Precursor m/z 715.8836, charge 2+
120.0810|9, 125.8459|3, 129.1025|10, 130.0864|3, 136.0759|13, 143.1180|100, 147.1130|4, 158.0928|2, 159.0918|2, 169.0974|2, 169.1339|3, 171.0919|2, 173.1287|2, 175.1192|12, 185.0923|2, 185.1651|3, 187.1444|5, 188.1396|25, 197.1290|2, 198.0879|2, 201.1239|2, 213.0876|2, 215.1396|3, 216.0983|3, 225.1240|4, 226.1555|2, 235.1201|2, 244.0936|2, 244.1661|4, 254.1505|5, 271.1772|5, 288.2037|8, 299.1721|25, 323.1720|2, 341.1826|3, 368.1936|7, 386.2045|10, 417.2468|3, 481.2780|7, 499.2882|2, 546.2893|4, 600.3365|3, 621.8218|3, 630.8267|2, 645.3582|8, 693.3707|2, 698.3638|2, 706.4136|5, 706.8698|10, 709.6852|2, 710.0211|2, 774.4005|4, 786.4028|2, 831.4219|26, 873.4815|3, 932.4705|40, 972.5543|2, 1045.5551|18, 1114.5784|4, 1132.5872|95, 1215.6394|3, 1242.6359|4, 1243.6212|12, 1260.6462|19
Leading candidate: [Carbamidomethyl]-IQSLTGEVEEIR (80%)
Precursor neutral mass: 1429.753 Da
Annotated peaks: {"143.12": "a1+", "158.09": "y1-NH3+", "173.13": "SL-CO internal", "175.12": "y1+", "187.14": "LT-CO internal", "197.13": "LT-H2O internal", "198.09": "QS-H2O internal", "201.12": "SL internal", "215.14": "LT internal", "216.10": "QS internal", "271.18": "a2+", "288.20": "y2+", "299.17": "b2+", "368.19": "b3-H2O+", "386.20": "b3+", "417.25": "y3+", "481.28": "b4-H2O+", "499.29": "b4+", "546.29": "y4+", "600.34": "b5+", "621.82": "y11-H2O++", "630.83": "y11++", "645.36": "y5+", "706.87": "precursor-H2O++", "774.40": "y6+", "786.40": "b7+", "831.42": "y7+", "932.47": "y8+", "1045.56": "y9+", "1114.58": "y10-H2O+", "1132.59": "y10+", "1242.64": "y11-H2O+", "1243.62": "y11-NH3+", "1260.65": "y11+"}

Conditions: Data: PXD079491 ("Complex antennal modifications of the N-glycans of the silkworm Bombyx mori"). Sample source (organism): Bombyx mori. The protein sample was treated with trypsin for digestion. MS instrument: Q Exactive HF | fragmentation: HCD.